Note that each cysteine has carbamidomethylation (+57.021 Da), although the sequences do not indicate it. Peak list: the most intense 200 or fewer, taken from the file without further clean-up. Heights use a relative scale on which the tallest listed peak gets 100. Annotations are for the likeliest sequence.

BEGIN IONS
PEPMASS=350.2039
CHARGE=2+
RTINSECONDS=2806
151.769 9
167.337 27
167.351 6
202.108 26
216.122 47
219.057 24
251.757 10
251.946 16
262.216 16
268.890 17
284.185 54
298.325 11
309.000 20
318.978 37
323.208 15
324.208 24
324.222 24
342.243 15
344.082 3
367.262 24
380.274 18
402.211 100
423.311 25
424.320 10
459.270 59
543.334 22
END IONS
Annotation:
- 324.222: b3
Likeliest peptide: LIPGGDK - 0.60

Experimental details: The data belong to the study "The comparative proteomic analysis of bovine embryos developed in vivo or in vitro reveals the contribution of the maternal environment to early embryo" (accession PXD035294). The sample material stems from Bos taurus. The study compares the proteome of bovine embryos developed in vivo (recovered from superovulated, inseminated donors) with embryos produced in vitro, to assess the maternal contribution to early development. Pools of 4 grade-1 embryos at five stages (4-6 cell, 8-12 cell, morula, compact morula, blastocyst) were analysed by label-free quantitative nanoLC-MS/MS, with 3-4 pools per origin and stage. Digestion was done with trypsin. Acquisition was done on timsTOF.